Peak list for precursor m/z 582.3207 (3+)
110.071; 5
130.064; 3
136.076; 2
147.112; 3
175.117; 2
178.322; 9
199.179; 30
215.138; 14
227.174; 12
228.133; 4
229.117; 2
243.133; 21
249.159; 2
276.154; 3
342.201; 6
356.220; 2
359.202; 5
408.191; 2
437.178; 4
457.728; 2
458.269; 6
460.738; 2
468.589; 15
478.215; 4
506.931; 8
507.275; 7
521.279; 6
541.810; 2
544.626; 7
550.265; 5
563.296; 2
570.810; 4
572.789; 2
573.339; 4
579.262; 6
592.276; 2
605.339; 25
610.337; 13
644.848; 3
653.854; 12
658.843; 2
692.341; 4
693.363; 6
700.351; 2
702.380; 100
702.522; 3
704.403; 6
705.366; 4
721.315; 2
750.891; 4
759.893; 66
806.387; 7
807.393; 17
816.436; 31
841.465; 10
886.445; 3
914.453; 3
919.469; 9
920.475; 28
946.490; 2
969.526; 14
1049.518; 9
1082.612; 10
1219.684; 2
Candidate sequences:
  ILDPSHIQHVFVSPR (99%)
Precursor error: -1.0 ppm
Intensity explained: 67%
Cleavages seen: 13 of 14
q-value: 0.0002
Order not fixed by the main ion series: S13-P14
Peak assignments: [(110.071, "Imm-H"), (175.117, "y(1)"), (199.179, "a(2)"), (227.174, "b(2)"), (229.117, "internal-LD"), (342.201, "b(3)"), (359.202, "y(3)"), (437.178, "internal-DPSH"), (458.269, "y(4)"), (468.589, "y(12)+++"), (506.931, "y(13)+++"), (521.279, "b(9)++"), (541.810, "y(9)++"), (544.626, "y(14)+++"), (563.296, "internal-PSHIQ"), (570.810, "b(10)++"), (605.339, "y(5)"), (610.337, "y(10)++"), (644.848, "y(11)-H2O++"), (653.854, "y(11)++"), (700.351, "internal-PSHIQH"), (702.380, "y(12)++"), (704.403, "y(6)"), (750.891, "y(13)-H2O++"), (759.893, "y(13)++"), (816.436, "y(14)++"), (841.465, "y(7)"), (969.526, "y(8)"), (1082.612, "y(9)")]
Looks chimeric with: LEINLTSDEK (2+), giving y(1) 147.112, b(2) 243.133, y(2) 276.154, b(3) 356.220, y(4) 478.215, y(5) 579.262, y(6) 692.341, y(7) 806.387, b(8) 886.445, y(8) 919.469

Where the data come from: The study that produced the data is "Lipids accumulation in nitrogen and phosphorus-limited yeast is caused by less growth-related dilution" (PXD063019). Species listed for the study: Yarrowia lipolytica and Rhodotorula toruloides. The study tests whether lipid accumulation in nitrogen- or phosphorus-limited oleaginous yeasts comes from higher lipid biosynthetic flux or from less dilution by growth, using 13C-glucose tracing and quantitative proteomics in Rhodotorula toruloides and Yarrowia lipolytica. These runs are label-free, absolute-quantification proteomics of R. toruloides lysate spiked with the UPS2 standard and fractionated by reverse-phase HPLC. Proteins were subjected to digestion with trypsin. The fragmentation method was HCD.